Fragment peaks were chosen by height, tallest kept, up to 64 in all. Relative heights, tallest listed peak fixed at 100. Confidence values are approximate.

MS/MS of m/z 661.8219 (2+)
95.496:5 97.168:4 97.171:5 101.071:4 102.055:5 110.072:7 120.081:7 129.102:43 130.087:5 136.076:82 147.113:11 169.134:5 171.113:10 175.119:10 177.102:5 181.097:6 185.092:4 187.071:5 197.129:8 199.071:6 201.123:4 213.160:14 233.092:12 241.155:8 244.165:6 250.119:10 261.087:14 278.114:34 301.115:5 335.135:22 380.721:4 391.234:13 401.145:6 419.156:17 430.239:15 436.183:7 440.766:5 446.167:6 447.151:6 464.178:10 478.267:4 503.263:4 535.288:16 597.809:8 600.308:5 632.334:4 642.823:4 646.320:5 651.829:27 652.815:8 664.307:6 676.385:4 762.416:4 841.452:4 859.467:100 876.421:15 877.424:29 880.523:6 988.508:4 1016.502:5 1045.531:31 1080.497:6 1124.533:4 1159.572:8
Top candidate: YNGEPVQGSPFK (0.99)
Chemical formula: C60H87N15O19; Calculated mass: 1321.6303 Da; Error: -0.8 ppm; Intensity explained: 66%; Residues the ladder does not order: V6-Q7, P10-F11
Fragment ions: 147.11 (y1); 391.23 (y3); 478.27 (y4); 535.29 (y5); 762.42 (y7); 859.47 (y8); 430.24 (y8++); 988.51 (y9); 1045.53 (y10); 1159.57 (y11); 278.11 (b2); 335.14 (b3); 464.18 (b4); 129.10 (y1-H2O); 130.09 (y1-NH3); 646.32 (y6-NH3); 841.45 (y8-H2O); 261.09 (b2-NH3); 446.17 (b4-H2O); 447.15 (b4-NH3); 250.12 (a2); 436.18 (a4); 652.82 (precursor-H2O++); 169.13 (internal-PV-CO); 185.09 (internal-SP); 187.07 (internal-GE); 197.13 (internal-PV); 301.12 (internal-NGE); 101.07 (Q immonium); 102.06 (E immonium); 120.08 (F immonium); 136.08 (Y immonium)

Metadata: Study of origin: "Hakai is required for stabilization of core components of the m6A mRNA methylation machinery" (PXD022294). Organism(s): Drosophila melanogaster. Conditions of this sample: strain: S2R+; material: cells; genotype: control knockdown (lacZ dsRNA). Proteolysis was carried out with trypsin. The instrument was Q Exactive Plus, and the fragmentation method was HCD.